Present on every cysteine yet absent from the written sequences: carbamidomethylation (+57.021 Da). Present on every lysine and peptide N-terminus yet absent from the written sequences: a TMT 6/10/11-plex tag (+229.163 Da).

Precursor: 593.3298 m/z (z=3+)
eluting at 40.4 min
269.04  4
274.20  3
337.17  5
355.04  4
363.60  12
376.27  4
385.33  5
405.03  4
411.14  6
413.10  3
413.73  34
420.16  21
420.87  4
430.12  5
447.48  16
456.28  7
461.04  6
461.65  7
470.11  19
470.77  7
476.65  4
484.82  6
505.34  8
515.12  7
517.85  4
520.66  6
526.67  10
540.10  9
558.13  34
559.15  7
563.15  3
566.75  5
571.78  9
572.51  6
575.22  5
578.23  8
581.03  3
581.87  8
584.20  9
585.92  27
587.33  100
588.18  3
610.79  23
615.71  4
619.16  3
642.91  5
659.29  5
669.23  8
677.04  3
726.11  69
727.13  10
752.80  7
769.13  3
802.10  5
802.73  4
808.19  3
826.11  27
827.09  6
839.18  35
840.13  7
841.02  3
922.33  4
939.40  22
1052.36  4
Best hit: TVQPNGLLGEEHVR [near certain, 99%]
Modified residues: only the fixed ones; Elemental formula: C74[13C]4H129N22[15N]O24; Error: -0.5 ppm; Intensity explained: 67%; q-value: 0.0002; Protein: FK506-binding protein 15 (Fkbp15, Q6P9Q6); Residues: 1062-1075; Species: Mus musculus; Neutral mass: 1776.968 Da
Marked peaks: p-H2O³⁺ 587.33, y6 726.11, y7 839.18, b3 558.13, b6²⁺ 413.73, b6 826.11, y11²⁺ or b10-H2O²⁺ 610.79, b7 939.40, y7²⁺ 420.16, b7²⁺ 470.11, y6²⁺ 363.60, y6+i 727.13, b8²⁺ 526.67, y4 540.10, y9²⁺ 505.34, y5 669.23, y7+i 840.13, b12²⁺ 752.80, b3+i 559.15, b6+i 827.09, b2 430.12, y8²⁺ 476.65, b8 1052.36, b5 769.13

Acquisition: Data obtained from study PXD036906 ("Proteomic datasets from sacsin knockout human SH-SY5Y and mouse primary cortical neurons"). The sample material stems from Mus musculus. Proteins were proteolysed with trypsin. Fragmentation used: CID. MS2 resolution: low (0.5 m/z tolerance).